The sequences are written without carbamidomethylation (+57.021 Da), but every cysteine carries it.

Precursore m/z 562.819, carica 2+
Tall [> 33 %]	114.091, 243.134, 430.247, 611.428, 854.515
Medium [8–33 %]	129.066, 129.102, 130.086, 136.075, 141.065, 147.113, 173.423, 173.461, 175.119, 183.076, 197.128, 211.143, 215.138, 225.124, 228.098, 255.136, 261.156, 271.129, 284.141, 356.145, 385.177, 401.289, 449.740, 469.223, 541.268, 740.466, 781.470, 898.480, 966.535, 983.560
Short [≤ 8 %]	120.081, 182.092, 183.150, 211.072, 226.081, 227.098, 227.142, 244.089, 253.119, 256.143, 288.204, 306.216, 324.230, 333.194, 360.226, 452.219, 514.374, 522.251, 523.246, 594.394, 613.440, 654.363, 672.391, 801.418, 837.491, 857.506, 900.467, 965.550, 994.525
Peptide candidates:
1. (+42.01)-VENEPIIIR (prob. 0.80)
Matched peaks: 611.428 [y5], 114.091 [a1], 854.515 [y7], 243.134 [a2], 271.129 [b2], 175.119 [y1], 983.560 [y8], 740.466 [y6], 385.177 [b3], 966.535 [y8-NH3], 401.289 [y3], 211.143 [internal PI], 306.216 [y5++], 288.204 [y2], 253.119 [b2-H2O], 837.491 [y7-NH3], 594.394 [y5-NH3], 324.230 [internal PII], 965.550 [y8-H2O], 514.374 [y4], 183.150 [internal PI-CO]

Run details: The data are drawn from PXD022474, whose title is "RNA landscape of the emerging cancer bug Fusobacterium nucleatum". Origin (species): Fusobacterium nucleatum subsp. nucleatum ATCC 23726. Sample conditions: strain: ATCC 23726. Protease: trypsin. Precursors were fragmented using HCD; instrument: Orbitrap Fusion.